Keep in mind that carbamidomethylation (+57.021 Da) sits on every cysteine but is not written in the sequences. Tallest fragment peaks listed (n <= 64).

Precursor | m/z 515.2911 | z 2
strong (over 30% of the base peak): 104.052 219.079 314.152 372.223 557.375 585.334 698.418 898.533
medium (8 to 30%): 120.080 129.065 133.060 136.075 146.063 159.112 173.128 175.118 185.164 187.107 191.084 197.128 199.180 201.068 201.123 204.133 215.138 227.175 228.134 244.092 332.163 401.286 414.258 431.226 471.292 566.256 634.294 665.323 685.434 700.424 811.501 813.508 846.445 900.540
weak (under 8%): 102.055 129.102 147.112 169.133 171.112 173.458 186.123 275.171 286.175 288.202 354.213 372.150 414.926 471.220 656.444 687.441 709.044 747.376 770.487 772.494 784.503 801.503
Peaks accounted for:
imm(M): 104.052
y1-H2O: 129.102
y1: 147.112
internal-VP-CO: 169.133
internal-SL-CO: 173.128
y2-H2O: 186.123
y2-NH3: 187.107
a2: 191.084
internal-VP: 197.128
internal-LL-CO: 199.180
b2-H2O: 201.068
internal-SL: 201.123
y2: 204.133
b2: 219.079
internal-LL: 227.175
internal-LN: 228.134
y3: 275.171
b3-H2O: 314.152
b3: 332.163
y4-H2O: 354.213
y4: 372.223
y5: 471.292
y6: 585.334
y7: 698.418
y8: 811.501
y9: 898.533
Leading candidate: MSLLNVPAGK - firm
Mods: none | Precursor error: -1.2 ppm | Explained intensity: 58% | Cleavages seen: 9 of 9 | Source protein: Inorganic pyrophosphatase (ppa, P0A7B0) | Protein's organism: Escherichia coli | Observed mass: 1028.568 Da | Residues whose order the peaks leave open: none
Probably mixed in: AGENVGVLLR, 2+, precursor 514.30. Ions: b2 129.065, y1 175.118, y2 288.202, b4 372.150, y3 401.286, b5 471.220, y5 557.375, y6 656.444, y7 770.487

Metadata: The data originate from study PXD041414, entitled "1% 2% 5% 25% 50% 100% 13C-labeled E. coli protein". The sample comes from Escherichia coli. Conditions of this sample: material: cells; medium: M9 minimal medium with glucose; extract: TCA-acetone protein extract, FASP tryptic digest; treatment: 13C-glucose labelling; dose: 5% 13C atom abundance. The proteins had been digested by trypsin. The measurements used Orbitrap Fusion as the mass spectrometer and HCD for fragmentation.